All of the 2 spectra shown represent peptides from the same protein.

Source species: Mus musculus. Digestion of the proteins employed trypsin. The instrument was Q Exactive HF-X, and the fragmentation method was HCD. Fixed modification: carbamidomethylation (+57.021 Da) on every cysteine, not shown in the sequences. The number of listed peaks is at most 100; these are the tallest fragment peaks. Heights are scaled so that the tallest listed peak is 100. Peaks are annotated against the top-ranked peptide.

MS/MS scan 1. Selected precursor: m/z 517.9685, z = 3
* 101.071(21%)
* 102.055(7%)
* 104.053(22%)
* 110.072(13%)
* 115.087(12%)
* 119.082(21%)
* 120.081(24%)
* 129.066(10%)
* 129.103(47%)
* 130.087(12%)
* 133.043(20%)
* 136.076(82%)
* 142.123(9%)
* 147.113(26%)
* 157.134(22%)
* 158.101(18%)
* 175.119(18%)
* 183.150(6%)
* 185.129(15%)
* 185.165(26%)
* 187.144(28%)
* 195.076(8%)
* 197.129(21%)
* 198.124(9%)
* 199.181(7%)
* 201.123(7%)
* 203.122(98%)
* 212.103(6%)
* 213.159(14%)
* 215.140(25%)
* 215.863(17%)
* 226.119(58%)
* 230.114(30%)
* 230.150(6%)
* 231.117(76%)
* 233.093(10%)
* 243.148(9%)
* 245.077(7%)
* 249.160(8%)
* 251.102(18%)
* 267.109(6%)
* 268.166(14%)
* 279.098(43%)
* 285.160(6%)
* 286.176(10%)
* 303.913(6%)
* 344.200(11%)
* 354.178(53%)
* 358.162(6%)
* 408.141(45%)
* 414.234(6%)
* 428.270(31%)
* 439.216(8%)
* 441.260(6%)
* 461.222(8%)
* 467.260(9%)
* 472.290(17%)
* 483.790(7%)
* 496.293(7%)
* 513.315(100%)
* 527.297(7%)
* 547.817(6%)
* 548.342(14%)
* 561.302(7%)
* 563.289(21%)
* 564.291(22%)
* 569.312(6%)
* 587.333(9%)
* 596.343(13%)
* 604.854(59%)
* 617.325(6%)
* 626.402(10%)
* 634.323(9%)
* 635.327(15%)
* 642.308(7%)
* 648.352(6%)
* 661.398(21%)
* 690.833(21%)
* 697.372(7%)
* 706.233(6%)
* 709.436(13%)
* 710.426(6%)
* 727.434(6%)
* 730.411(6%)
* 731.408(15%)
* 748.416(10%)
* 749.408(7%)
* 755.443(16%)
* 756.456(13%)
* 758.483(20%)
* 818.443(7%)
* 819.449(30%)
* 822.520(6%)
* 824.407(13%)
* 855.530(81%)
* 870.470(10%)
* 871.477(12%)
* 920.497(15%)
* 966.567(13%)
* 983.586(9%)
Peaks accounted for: [(147.113, "y1 +K"), (548.342, "y5"), (758.483, "y7 +PL"), (855.530, "y8 +P"), (428.270, "y8++"), (983.586, "y9 +Q"), (604.854, "y11++ +PQ"), (661.398, "y12++ +I"), (231.117, "b2 +MV"), (344.200, "b3 +I"), (569.312, "b5 +PQ"), (697.372, "b6 +Q"), (129.103, "y1-H2O"), (130.087, "y1-NH3"), (966.567, "y9-NH3"), (483.790, "y9-NH3++"), (547.817, "y10-NH3++"), (596.343, "y11-NH3++"), (203.122, "a2"), (268.166, "internal-LTA-H2O"), (286.176, "internal-LTA"), (354.178, "internal-PQQ"), (467.260, "internal-IPQQ"), (101.071, "Q immonium"), (104.053, "M immonium")]
First choice: MVIPQQPPLTATKK
Chance of being right: 0.99

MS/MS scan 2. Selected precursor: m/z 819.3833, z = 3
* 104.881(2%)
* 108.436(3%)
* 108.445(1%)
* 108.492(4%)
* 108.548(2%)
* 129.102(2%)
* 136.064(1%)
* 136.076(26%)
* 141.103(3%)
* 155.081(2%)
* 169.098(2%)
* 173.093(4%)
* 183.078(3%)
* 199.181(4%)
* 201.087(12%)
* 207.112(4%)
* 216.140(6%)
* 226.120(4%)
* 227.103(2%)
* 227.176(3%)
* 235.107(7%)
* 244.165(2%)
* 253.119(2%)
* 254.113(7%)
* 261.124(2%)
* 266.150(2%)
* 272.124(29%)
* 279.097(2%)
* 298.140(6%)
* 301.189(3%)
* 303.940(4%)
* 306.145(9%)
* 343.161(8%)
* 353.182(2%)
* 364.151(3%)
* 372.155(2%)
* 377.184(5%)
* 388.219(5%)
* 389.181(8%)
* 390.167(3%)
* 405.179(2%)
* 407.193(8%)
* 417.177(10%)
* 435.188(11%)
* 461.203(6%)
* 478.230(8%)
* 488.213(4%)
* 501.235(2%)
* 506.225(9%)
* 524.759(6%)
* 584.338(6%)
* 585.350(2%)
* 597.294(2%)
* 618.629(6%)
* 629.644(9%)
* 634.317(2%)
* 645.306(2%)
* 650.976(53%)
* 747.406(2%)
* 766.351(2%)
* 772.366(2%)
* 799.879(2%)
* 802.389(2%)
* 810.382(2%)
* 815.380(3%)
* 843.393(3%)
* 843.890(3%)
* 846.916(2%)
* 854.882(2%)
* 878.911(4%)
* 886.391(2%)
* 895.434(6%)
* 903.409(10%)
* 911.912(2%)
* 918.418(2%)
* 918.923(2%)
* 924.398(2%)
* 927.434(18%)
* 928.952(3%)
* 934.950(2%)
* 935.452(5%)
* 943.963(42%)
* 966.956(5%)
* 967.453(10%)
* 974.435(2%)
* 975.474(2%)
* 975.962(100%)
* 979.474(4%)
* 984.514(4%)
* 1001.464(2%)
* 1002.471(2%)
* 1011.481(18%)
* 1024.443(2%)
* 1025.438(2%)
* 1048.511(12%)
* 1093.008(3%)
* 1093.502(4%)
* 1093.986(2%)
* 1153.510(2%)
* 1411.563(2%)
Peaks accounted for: [(244.165, "y2 +PK"), (301.189, "y3 +G"), (388.219, "y4 +S"), (584.338, "y6 +PV"), (747.406, "y7 +Y"), (1048.511, "y10 +PGM[Oxidation]"), (524.759, "y10++"), (799.879, "y15++"), (843.393, "y16++ +S"), (878.911, "y17++ +A"), (927.434, "y18++ +P"), (975.962, "y19++ +P"), (1011.481, "y20++ +A"), (1093.008, "y21++ +Y"), (201.087, "b2 +EA"), (272.124, "b3 +A"), (435.188, "b4 +Y"), (506.225, "b5 +A"), (129.102, "y1-H2O"), (984.514, "y10-CH4SO"), (895.434, "y18-CH4SO++"), (918.418, "y18-H2O++"), (918.923, "y18-NH3++"), (943.963, "y19-CH4SO++"), (966.956, "y19-H2O++"), (967.453, "y19-NH3++"), (979.474, "y20-CH4SO++"), (1002.471, "y20-H2O++"), (183.078, "b2-H2O"), (254.113, "b3-H2O"), (417.177, "b4-H2O"), (488.213, "b5-H2O"), (173.093, "a2"), (407.193, "a4"), (478.230, "a5"), (141.103, "internal-AP-CO"), (155.081, "internal-PG"), (169.098, "internal-AP"), (207.112, "internal-AY-CO"), (235.107, "internal-AY"), (261.124, "internal-YP"), (266.150, "internal-APP"), (306.145, "internal-AAY"), (353.182, "internal-PPAS"), (377.184, "internal-AAYA"), (136.076, "Y immonium"), (843.890, "y16++ M+1"), (1093.502, "y21++ M+1")]
First choice: EAAYAPPASGNQNHPGM[Oxidation]YPVSGPK
Chance of being right: 0.98

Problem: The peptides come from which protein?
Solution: Lipoma-preferred partner homolog (Lpp, Q8BFW7).

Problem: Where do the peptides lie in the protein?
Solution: MVIPQQPPLTATKK (165-178), EAAYAPPASGNQNHPGMYPVSGPK (330-353).

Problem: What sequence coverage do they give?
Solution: A total of 38 of 613 residues (6%).